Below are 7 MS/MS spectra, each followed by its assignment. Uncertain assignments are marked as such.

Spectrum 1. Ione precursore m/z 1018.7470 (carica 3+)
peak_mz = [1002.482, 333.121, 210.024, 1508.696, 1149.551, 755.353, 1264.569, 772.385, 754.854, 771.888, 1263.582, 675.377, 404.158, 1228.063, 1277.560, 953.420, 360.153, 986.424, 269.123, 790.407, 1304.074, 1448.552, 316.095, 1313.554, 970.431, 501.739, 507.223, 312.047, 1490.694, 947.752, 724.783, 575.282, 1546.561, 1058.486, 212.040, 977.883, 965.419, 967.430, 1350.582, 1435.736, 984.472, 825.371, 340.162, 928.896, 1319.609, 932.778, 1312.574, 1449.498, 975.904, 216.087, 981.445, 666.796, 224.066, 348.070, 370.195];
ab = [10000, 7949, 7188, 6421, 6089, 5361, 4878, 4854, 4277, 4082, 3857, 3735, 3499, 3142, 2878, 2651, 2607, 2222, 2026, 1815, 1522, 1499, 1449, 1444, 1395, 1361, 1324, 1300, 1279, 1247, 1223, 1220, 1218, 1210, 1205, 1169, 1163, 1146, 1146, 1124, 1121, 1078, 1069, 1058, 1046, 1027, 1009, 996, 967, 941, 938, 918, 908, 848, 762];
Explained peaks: no assignments
Peptide: unknown
Neutral mass: 3053.219 Da

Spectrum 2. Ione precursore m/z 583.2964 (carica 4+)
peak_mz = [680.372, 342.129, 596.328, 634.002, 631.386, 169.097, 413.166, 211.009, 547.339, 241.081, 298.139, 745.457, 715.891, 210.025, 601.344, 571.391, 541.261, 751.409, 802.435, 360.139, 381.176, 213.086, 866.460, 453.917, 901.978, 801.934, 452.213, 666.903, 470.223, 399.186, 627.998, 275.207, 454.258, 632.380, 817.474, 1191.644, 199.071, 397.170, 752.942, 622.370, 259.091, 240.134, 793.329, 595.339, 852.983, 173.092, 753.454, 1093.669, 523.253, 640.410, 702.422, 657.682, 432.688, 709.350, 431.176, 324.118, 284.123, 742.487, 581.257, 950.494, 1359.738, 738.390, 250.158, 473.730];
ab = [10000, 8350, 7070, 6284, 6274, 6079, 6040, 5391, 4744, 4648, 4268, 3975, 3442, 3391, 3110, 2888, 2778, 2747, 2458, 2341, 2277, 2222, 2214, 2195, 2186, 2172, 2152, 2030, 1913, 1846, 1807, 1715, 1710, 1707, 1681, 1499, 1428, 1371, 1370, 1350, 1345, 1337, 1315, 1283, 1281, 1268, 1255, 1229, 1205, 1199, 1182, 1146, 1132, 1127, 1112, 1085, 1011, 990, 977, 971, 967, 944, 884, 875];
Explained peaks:
int. AP 169.10
int. TA 173.09
int. APA 240.13
b2-H2O+ 241.08
b2+ 259.09
y2+ 275.21
int. PAE 298.14
b3-H2O+ 342.13
b3+ 360.14
int. ETAP 399.19
b4-H2O+ 413.17
b4+ 431.18
y12+++ 453.92
int. PVEK 454.26
int. PAETA 470.22
int. PAETAA 541.26
y10-H3PO4++ 547.34
y5+ 571.39
b6-H2O+ 581.26
y10++ 596.33
y12-H3PO4++ 631.39
y18+++ 634.00
y6-H3PO4+ 640.41
y19+++ 657.68
y13-H3PO4++ 666.90
y12++ 680.37
y14-H3PO4++ 702.42
y13++ 715.89
y6+ 738.39
y14++ 751.41
y15-H3PO4++ 752.94
y15-H3PO4++ isotope 753.45
y15++ 801.93
y15++ isotope 802.44
y17-H3PO4++ 852.98
y17++ 901.98
y18++ 950.49
y10-H3PO4+ 1093.67
y10+ 1191.64
y12+ 1359.74
Peptide: [Acetyl]-SETAPAETAAPAPVEKS[Phospho]PAKKK - 0.99
Explained intensity: 72%
Protein's organism: Mus musculus
Neutral mass: 2329.156 Da

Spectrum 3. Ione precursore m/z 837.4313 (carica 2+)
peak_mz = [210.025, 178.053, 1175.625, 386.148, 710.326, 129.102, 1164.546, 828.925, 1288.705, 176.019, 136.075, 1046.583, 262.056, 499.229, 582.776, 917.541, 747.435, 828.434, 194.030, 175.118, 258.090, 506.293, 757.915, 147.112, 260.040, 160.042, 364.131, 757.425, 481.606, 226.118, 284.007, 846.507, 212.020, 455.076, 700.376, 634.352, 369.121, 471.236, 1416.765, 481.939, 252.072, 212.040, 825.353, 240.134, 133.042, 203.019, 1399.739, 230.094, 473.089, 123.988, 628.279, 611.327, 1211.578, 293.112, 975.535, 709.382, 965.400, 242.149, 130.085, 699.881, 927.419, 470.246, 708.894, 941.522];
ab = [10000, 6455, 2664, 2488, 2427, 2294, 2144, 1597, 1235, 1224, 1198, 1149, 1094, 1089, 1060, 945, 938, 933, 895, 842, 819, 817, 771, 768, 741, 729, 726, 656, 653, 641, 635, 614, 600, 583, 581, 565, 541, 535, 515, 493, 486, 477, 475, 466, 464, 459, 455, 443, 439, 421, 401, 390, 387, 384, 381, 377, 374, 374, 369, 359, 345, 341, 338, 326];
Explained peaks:
y1-H2O+ 129.10
y1-NH3+ 130.09
a1+ 133.04
y1+ 147.11
a2+ 230.09
b2+ 258.09
b3-NH3+ 369.12
b3+ 386.15
a4+ 471.24
b4+ 499.23
y5+ 506.29
b5+ 628.28
y6+ 634.35
y13-H2O++ 699.88
y13-NH3++ 700.38
y13++ 708.89
y7+ 747.44
y14++ 757.43
y14++ isotope 757.92
precursor-H2O++ 828.43
precursor-NH3++ 828.93
y8+ 846.51
y9+ 917.54
b8+ 927.42
y10+ 1046.58
y11+ 1175.63
y12+ 1288.71
y13-NH3+ 1399.74
y13+ 1416.77
Peptide: C[Carbamidomethyl]PQIEEAVIQSGSKK - 0.99
Explained intensity: 39%
Protein's organism: Mus musculus
Neutral mass: 1672.848 Da

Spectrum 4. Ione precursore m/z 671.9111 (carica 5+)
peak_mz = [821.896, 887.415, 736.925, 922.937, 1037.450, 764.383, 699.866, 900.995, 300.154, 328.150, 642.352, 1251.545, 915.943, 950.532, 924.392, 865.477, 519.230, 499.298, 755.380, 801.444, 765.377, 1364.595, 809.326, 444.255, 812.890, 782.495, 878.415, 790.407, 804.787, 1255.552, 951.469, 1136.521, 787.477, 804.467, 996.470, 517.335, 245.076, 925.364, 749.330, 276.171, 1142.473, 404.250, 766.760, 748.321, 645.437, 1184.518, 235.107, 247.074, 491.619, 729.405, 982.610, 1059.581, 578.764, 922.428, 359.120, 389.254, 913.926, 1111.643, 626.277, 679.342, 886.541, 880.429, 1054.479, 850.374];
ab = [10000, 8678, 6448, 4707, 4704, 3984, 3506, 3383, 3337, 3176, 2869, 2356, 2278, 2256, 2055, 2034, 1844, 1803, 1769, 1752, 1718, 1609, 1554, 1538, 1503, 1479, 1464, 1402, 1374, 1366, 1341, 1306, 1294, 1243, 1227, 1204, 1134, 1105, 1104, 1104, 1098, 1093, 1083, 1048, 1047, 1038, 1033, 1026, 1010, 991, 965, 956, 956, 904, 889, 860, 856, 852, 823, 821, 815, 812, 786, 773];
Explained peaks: no assignments
Peptide: none found
Neutral mass: 3354.519 Da

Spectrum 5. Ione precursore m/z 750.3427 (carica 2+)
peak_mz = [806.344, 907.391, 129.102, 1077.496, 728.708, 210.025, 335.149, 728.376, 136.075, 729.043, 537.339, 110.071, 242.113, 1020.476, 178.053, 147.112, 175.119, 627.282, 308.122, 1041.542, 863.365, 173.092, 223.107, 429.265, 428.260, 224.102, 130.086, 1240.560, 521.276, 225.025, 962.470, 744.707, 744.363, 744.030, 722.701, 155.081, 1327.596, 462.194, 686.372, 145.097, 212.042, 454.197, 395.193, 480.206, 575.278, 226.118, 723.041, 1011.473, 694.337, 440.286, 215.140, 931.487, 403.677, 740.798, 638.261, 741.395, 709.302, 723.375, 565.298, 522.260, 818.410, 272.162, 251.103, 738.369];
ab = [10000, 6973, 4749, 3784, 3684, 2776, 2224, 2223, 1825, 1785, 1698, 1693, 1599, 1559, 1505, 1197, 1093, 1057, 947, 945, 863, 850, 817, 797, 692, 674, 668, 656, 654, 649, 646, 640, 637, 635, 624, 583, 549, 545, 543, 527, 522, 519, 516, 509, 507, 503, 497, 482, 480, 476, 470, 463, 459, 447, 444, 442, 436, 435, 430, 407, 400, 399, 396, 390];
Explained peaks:
immonium Y 136.08
a2+ 145.10
b2-H2O+ 155.08
b2+ 173.09
y1+ 175.12
int. IT 215.14
int. SY-CO 223.11
b3-H2O+ 242.11
int. SY 251.10
int. GIT 272.16
int. SYG 308.12
y2+ 335.15
y7++ 403.68
y8++ 454.20
b5-H2O+ 462.19
b5+ 480.21
b6-H2O+ 575.28
y5+ 638.26
b7+ 694.34
y7+ 806.34
y8+ 907.39
y9+ 1020.48
y10+ 1077.50
y11+ 1240.56
y12+ 1327.60
Peptide: ATSYGITPATSDC[Carbamidomethyl]R - 0.99
Explained intensity: 50%
Protein's organism: Mus musculus
Neutral mass: 1498.671 Da

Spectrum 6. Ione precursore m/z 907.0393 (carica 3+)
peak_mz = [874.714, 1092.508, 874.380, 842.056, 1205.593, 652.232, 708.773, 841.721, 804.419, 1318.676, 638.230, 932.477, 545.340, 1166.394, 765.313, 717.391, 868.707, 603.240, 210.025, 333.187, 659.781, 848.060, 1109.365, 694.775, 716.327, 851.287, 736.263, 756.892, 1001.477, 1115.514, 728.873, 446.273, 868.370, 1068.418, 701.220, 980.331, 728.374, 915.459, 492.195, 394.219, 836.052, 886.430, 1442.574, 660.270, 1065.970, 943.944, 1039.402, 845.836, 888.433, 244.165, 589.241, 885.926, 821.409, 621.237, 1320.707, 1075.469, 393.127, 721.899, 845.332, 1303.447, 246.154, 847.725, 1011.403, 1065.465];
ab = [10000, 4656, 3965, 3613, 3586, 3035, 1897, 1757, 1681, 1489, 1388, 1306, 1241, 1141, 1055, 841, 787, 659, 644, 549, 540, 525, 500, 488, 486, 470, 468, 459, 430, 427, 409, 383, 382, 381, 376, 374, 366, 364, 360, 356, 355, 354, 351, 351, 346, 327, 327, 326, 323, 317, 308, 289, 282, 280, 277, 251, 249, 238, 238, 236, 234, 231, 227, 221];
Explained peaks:
y2+ 246.15
y3+ 333.19
b3-H3PO4+ 393.13
y4+ 446.27
b4-H3PO4+ 492.20
y5+ 545.34
b5-H3PO4+ 621.24
b11-H3PO4++ 652.23
b11++ 701.22
b12-H3PO4++ 708.77
y7+ 717.39
y13++ 728.37
y13++ isotope 728.87
b6-H3PO4+ 736.26
y14++ 756.89
b13-H3PO4++ 765.31
y8+ 804.42
y15++ 821.41
b14-H3PO4++ 845.33
b14-H3PO4++ isotope 845.84
b7-H3PO4+ 851.29
precursor-H3PO4+++ 874.38
precursor-H3PO4+++ isotope 874.71
y16++ 885.93
y16++ isotope 886.43
y9-NH3+ 915.46
y9+ 932.48
b8-H3PO4+ 980.33
y19++ 1065.47
y19++ isotope 1065.97
y10-NH3+ 1075.47
y10+ 1092.51
b9-H3PO4+ 1109.37
b10-H3PO4+ 1166.39
y11+ 1205.59
b11-H3PO4+ 1303.45
y12+ 1318.68
Peptide: S[Phospho]RS[Phospho]VEDDEEGHLIC[Carbamidomethyl]QSGDVLSAR - 0.99
Explained intensity: 73%
Protein's organism: Mus musculus
Neutral mass: 2718.096 Da

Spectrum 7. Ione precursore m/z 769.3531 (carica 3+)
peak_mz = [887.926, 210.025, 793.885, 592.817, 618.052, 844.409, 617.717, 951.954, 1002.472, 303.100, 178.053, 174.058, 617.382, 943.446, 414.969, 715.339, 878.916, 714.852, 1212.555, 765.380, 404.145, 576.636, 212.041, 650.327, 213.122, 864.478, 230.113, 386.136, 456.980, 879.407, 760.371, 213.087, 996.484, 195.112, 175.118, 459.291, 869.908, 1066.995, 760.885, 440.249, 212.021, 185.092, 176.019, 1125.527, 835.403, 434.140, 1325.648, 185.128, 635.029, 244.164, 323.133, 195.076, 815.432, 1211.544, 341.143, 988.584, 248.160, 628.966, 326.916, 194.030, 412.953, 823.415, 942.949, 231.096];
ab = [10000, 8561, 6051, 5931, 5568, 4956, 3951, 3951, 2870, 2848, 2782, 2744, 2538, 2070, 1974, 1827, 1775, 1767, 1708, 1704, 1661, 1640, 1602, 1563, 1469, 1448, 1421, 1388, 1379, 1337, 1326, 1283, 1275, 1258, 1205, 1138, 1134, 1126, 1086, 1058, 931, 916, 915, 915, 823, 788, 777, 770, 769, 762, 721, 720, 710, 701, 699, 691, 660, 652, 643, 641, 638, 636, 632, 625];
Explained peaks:
b1+ 174.06
y1+ 175.12
int. ET-H2O 213.09
int. TQ 230.11
int. ET 231.10
b2+ 303.10
b3-H2O+ 386.14
b3+ 404.15
y8++ 440.25
y11++ 592.82
y12++ 650.33
y13++ 714.85
y14++ 765.38
y15++ 793.89
y16-H2O++ 835.40
y16++ 844.41
y17-H2O++ 878.92
y17-NH3++ 879.41
y17++ 887.93
y18-H2O++ 942.95
y18-NH3++ 943.45
y18++ 951.95
y19++ 1002.47
y20++ 1067.00
Peptide: [Acetyl]-METQSTGTEDGFTPVTHRGGR - 0.99
Explained intensity: 51%
Protein's organism: Mus musculus
Neutral mass: 2305.037 Da

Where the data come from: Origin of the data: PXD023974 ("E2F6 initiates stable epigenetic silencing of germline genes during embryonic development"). The origin of the sample is Mus musculus. The mass spectrometer was Q Exactive Plus.